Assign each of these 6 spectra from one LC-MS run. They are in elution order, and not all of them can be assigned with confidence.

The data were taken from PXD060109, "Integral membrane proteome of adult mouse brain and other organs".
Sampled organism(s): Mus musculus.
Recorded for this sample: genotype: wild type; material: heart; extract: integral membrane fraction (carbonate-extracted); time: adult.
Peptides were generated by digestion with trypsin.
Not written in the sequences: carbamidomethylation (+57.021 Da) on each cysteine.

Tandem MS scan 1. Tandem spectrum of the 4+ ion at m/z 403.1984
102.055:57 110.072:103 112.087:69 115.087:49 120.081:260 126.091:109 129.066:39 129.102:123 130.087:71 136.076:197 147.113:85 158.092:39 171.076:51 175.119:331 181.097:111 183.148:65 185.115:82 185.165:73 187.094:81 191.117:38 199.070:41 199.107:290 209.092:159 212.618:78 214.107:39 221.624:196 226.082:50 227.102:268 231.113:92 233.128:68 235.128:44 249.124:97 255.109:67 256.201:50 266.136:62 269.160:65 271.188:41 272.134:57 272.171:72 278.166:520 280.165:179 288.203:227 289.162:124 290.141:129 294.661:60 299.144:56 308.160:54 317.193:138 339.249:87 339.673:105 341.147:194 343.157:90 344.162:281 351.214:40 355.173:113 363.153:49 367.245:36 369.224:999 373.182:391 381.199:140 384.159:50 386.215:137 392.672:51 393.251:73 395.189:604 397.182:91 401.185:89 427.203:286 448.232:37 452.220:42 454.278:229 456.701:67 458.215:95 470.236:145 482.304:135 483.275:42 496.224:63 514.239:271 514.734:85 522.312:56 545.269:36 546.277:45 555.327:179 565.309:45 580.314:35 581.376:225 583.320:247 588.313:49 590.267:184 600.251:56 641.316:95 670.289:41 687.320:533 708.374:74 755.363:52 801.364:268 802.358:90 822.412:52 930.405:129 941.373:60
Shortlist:
1) TDRPLPENPYHS(fo)R | 90%
Precursor mass error: +0.0 ppm; Organism: Mus musculus
Fragment annotation: imm. E = 102.055, imm. H = 110.072, imm. R-NH3 = 112.087, imm. Y = 136.076, y1-NH3 = 158.092, y1 = 175.119, b3 2+ = 187.094, b2-H2O = 199.070, y3 2+ = 214.107, y2-H2O = 272.134, internal PEN = 341.147, y8 3+ = 343.157, y5 2+ = 344.162, b3-H2O = 355.173, internal RPL = 367.245, b3 = 373.182, y6-NH3 2+ = 392.672, y6 2+ = 401.185, y3 = 427.203, b4-H2O = 452.220, y7-H2O 2+ = 456.701, b4 = 470.236, a5 = 555.327, b5-H2O = 565.309, b5 = 583.320, y4 = 590.267, y5-NH3 = 670.289, y5 = 687.320, y6 = 801.364, y7 = 930.405

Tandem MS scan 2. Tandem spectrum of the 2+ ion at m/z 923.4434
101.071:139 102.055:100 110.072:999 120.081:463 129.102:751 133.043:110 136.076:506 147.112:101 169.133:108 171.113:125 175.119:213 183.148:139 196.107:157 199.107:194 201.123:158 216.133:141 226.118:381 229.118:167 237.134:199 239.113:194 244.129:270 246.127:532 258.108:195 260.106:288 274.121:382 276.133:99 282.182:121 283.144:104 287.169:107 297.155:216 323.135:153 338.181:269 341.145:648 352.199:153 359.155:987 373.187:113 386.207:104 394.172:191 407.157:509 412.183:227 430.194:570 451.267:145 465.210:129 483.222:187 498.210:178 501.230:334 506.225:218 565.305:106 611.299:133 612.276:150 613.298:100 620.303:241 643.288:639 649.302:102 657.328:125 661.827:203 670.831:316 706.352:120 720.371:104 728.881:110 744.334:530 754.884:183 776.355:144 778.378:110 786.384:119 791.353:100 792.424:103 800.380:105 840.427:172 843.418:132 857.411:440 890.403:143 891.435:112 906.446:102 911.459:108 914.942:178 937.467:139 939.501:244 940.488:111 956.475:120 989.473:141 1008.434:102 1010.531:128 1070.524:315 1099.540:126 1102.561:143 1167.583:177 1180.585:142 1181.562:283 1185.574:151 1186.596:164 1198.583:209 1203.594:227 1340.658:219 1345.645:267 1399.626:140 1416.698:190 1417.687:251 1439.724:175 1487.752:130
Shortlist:
1) (fo)-SKDAAFQNVLTHVCLD | 55%
2) S(fo)KDAAFQNVLTHVCLD | 35%
3) other | 10%
The peaks do not settle the modification site.
Organism: Mus musculus
Fragment annotation (first sequence): imm. Q = 101.071, imm. H = 110.072, imm. F = 120.081, imm. C(cam) = 133.043, a2 = 216.133, b2-H2O = 226.118, y2-H2O = 229.118, internal HV = 237.134, internal TH = 239.113, b2 = 244.129, internal CL-CO = 246.127, internal DAA = 258.108, internal VC = 260.106, internal CL = 274.121, internal FQ = 276.133, internal THV = 338.181, b3-H2O = 341.145, internal LTH = 352.199, b3 = 359.155, internal VCL = 373.187, y3 = 407.157, b4-H2O = 412.183, b4 = 430.194, internal VLTH = 451.267, b5-H2O = 483.222, internal THVC = 498.210, b5 = 501.230, y4 = 506.225, y5 = 643.288, b12-H2O 2+ = 661.827, b12 2+ = 670.831, b13 2+ = 720.371, y6 = 744.334, b7 = 776.355, b14 2+ = 800.380, y7 = 857.411, b8 = 890.403, parent-NH3 2+ = 914.942, y8 = 956.475, b9 = 989.473, y9 = 1070.524, b10 = 1102.561, y10-H2O = 1180.585, y10-NH3 = 1181.562, b11-H2O = 1185.574, y10 = 1198.583, b11 = 1203.594, b12 = 1340.658, y11 = 1345.645, y12 = 1416.698, b13 = 1439.724, y13 = 1487.752

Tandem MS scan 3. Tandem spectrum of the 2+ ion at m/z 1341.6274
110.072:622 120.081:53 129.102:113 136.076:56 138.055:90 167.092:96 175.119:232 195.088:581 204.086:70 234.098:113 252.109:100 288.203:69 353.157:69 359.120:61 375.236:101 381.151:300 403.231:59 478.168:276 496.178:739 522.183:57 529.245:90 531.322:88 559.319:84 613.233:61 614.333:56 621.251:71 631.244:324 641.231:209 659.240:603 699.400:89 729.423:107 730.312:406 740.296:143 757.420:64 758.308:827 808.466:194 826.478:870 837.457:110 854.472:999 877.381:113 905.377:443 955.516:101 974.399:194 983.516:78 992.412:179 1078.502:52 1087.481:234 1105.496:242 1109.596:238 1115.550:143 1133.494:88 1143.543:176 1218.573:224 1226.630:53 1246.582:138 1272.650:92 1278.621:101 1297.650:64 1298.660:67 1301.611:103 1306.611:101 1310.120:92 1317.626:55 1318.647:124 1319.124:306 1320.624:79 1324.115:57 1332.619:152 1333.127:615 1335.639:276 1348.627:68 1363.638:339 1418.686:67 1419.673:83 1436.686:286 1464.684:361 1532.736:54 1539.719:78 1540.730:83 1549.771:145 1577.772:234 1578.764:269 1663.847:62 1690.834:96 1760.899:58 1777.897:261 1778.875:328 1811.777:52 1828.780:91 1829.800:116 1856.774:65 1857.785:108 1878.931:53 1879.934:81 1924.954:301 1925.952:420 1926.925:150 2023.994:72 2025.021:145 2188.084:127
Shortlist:
1) HGGEDYVFSLLTGYCEPPTGVS(fo)LR | 60%
2) HGGEDYVFSLLTGYCEPPT(fo)GVSLR | 25%
3) other | 15%
The peaks do not settle the modification site.
Organism: Mus musculus
Fragment annotation (first sequence): imm. H = 110.072, imm. F = 120.081, imm. Y = 136.076, a2 = 167.092, y1 = 175.119, b2 = 195.088, b3-H2O = 234.098, b3 = 252.109, y2 = 288.203, a4 = 353.157, internal GGED = 359.120, b4 = 381.151, y3 = 403.231, b5-H2O = 478.168, b5 = 496.178, y5 = 559.319, a6 = 631.244, b6-H2O = 641.231, b6 = 659.240, a7 = 730.312, b7-H2O = 740.296, y7 = 757.420, b7 = 758.308, y8-NH3 = 837.457, y8 = 854.472, a8 = 877.381, b8 = 905.377, b9-H2O = 974.399, y9 = 983.516, b9 = 992.412, b10-H2O = 1087.481, b10 = 1105.496, y10 = 1143.543, b11 = 1218.573, b12-H2O = 1301.611, y11 = 1306.611, parent-H2O 2+ = 1332.619, parent-NH3 2+ = 1333.127, y12 = 1363.638, y13 = 1464.684, b14 = 1539.719, b14 isotope = 1540.730, y14 = 1577.772, y14 isotope = 1578.764, y15 = 1690.834, y16 = 1777.897, b16 = 1828.780, y17 = 1924.954, y17 isotope = 1925.952, y18 = 2023.994

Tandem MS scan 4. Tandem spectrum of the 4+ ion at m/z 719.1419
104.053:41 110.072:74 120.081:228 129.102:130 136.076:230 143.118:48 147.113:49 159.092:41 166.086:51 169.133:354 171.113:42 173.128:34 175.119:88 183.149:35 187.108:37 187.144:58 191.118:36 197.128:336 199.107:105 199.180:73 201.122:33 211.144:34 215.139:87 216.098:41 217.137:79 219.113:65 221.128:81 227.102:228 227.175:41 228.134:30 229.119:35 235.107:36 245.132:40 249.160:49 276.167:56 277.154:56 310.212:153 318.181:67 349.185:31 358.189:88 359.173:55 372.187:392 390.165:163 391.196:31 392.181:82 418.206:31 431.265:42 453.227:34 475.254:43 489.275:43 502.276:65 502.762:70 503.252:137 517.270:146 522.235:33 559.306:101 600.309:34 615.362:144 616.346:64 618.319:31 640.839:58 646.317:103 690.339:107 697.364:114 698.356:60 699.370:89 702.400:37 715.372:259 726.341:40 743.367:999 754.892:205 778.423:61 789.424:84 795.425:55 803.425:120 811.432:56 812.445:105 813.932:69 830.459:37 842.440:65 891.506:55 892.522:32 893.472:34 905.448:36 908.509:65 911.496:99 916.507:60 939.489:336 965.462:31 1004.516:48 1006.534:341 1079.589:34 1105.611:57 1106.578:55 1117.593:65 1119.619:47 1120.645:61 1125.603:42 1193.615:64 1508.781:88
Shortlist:
1) LTLPEYLPPHAVIYIDVPVPEVQS(fo)R | 40%
2) other | 60%
Fragment annotation: imm. H = 110.072, imm. Y = 136.076, y1 = 175.119, a2 = 187.144, b2-H2O = 197.128, b2 = 215.139, b3-H2O = 310.212, y6 2+ = 372.187, internal PEY = 390.165, internal YID = 392.181, y3 = 418.206, internal PPHAV = 502.276, internal LPEY = 503.252, y4 = 517.270, internal PPHAVI = 615.362, y5 = 646.317, b6-H2O = 699.370, y12 2+ = 715.372, y6-NH3 = 726.341, y6 = 743.367, b7-H2O = 812.445, b7 = 830.459, y7 = 842.440, y8 = 939.489, b20-H2O 2+ = 1105.611

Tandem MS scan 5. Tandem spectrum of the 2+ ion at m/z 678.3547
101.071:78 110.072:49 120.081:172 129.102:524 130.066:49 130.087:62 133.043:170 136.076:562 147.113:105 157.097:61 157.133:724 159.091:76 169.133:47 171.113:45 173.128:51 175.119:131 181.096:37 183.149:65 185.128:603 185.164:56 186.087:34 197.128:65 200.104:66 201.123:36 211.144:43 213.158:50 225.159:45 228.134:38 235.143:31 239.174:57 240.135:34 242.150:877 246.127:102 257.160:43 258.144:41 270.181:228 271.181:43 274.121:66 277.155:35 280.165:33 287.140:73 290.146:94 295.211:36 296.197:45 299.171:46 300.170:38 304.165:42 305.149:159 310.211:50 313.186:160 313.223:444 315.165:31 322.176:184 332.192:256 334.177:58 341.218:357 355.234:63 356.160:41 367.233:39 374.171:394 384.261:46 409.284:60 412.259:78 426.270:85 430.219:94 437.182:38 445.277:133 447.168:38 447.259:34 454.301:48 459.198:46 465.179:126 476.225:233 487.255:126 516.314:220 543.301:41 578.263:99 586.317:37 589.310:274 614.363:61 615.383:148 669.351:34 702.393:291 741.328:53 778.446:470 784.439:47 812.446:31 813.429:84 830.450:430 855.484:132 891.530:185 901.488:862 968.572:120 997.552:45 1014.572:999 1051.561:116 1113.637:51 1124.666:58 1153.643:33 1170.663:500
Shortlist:
1) (fo)-LYCIYVAIGQK | 85%
2) other | 15%
Precursor mass error: -0.5 ppm; Organism: Mus musculus
Fragment annotation: imm. Q = 101.071, y1-H2O = 129.102, y1-NH3 = 130.087, imm. C(cam) = 133.043, imm. Y = 136.076, y1 = 147.113, internal AIG = 242.150, y2-H2O = 257.160, y2-NH3 = 258.144, a2 = 277.155, b2-H2O = 287.140, internal IGQ = 299.171, b2 = 305.149, y3-NH3 = 315.165, y3 = 332.192, internal YVA = 334.177, internal VAIG = 341.218, a3 = 437.182, y4 = 445.277, b3-H2O = 447.168, internal IYVA = 447.259, b3 = 465.179, y5 = 516.314, b4 = 578.263, y6 = 615.383, parent-H2O 2+ = 669.351, b5 = 741.328, y7 = 778.446, y8 = 891.530, y9 = 1051.561

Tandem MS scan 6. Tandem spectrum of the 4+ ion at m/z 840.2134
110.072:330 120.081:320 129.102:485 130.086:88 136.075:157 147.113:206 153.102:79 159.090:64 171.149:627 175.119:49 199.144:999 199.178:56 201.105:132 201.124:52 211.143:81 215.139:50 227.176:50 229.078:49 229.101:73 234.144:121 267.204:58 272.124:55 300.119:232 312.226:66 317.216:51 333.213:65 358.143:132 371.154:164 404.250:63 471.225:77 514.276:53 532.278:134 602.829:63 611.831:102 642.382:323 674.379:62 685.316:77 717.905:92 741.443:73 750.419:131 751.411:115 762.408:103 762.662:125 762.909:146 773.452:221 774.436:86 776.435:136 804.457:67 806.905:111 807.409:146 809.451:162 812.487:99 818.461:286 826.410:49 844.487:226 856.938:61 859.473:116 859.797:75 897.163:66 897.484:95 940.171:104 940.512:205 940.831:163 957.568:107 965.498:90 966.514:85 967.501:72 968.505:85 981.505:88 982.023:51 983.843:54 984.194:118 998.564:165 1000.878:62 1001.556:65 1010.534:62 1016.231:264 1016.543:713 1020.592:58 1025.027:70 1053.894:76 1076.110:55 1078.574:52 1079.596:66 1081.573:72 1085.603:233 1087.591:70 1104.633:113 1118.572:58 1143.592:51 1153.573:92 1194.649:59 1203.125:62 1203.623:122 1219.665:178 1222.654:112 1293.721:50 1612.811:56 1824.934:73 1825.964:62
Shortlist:
1) VVLPMELPIRMLISSEDVLHSWAVPS(fo)LGLK | 85%
2) other | 15%
Precursor mass error: +0.1 ppm
Fragment annotation: imm. H = 110.072, y1-H2O = 129.102, y1-NH3 = 130.086, y1 = 147.113, imm. W = 159.090, a2 = 171.149, b2 = 199.144, b3 = 312.226, y3 = 317.216, internal PME = 358.143, internal LPME = 471.225, y11-H2O 2+ = 602.829, y11 2+ = 611.831, y6 = 642.382, y13 2+ = 717.905, y7 = 741.443, y27 4+ = 762.408, y27 4+ isotope = 762.662, y27 4+ 2nd isotope = 762.909, y8 = 812.487, y23 3+ = 859.473, y24 3+ = 897.163, y25 3+ = 940.171, y25 3+ isotope = 940.512, y26 3+ = 983.843, y9 = 998.564, y28 3+ = 1053.894, y10 = 1085.603, y11 = 1222.654